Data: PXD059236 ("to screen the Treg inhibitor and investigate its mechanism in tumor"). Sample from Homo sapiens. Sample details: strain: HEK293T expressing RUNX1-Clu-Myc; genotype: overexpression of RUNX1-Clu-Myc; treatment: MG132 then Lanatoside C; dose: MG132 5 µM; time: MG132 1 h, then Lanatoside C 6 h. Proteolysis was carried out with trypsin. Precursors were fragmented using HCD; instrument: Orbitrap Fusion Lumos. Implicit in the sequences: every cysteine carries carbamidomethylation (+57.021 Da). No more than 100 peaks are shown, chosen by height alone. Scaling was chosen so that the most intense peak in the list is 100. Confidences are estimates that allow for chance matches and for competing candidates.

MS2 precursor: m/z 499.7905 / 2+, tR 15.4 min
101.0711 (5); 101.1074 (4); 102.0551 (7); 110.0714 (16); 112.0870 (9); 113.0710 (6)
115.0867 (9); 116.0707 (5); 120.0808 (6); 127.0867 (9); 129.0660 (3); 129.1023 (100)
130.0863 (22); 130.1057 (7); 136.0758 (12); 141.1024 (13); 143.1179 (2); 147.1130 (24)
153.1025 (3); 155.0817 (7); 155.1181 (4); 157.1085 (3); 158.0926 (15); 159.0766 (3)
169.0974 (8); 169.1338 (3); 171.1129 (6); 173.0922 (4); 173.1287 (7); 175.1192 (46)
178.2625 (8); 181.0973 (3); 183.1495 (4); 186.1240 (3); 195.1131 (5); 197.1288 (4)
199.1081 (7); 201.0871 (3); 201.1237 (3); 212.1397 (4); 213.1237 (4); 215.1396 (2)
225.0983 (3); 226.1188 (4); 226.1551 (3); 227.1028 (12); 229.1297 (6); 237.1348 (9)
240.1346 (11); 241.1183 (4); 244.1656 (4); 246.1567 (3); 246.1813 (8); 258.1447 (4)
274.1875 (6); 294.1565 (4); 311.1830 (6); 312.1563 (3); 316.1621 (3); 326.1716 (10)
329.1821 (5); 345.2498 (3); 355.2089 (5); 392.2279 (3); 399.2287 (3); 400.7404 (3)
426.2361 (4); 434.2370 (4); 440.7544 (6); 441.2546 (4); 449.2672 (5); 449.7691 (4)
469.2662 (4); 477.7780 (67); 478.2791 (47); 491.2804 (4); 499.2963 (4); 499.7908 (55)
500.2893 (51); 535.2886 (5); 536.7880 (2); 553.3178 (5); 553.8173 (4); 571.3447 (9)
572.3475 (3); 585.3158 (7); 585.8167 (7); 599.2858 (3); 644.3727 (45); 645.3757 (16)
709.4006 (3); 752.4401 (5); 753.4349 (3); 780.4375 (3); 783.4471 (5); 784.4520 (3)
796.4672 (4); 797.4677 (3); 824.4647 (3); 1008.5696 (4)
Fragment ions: y1 +R at 175.12; y2 +A at 246.16; y4 +TS at 434.24; y6 +PL at 644.37; y7 2+ +R at 400.74; y8 2+ +P at 449.27; b2 +TP at 199.11; b3 +R at 355.21; b8 at 824.46; y1-H2O at 157.11; y1-NH3 at 158.09; y2-NH3 at 229.13; y3-NH3 at 316.16; y7-NH3 at 783.45; y7-NH3 2+ at 392.23; y8-NH3 2+ at 440.75; b2-H2O at 181.10; a2 at 171.11; a8 at 796.47; p-NH3 2+ at 491.28; p 2+ at 499.79; R-NH3 immonium at 112.09; y8-NH3 2+ isotope at 441.25; y8 2+ isotope at 449.77; p 2+ isotope at 500.29; y6 isotope at 645.38; y7-NH3 isotope at 784.45; a8 isotope at 797.47
Ranked matches:
1) TPRPLTSAR (confidence 0.99)
Mods: none | Protein: Ribosomal RNA processing protein 1 homolog A (RRP1, P56182)
Another precursor seems to contribute: KEAPPM[+15.9949]EKPEVVK, 3+, precursor 499.94. Ions: y1 at 147.11; y2 at 246.18; b2 at 258.14; b3 at 329.18; y3 at 345.25; b4 at 426.24; y5 at 571.34